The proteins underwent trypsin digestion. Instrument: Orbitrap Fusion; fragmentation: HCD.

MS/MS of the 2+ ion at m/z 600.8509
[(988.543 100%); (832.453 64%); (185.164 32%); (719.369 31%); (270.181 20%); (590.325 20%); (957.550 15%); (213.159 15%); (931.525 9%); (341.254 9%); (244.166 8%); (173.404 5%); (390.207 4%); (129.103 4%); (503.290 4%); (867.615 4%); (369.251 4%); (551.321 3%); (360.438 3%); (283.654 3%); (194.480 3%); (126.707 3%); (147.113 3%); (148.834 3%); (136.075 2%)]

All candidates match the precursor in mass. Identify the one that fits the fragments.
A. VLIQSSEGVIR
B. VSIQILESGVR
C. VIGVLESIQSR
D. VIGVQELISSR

VIGVLESIQSR, candidate C. For the b and y ions, the match counts are 3 for A, 1 for B, 11 for C and 7 for D.

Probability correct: 0.99
Explained peaks:
390.207,y3
503.290,y4
590.325,y5
719.369,y6
832.453,y7
931.525,y8
988.543,y9
551.321,y10²⁺
213.159,b2
270.181,b3
369.251,b4
185.164,a2
341.254,a4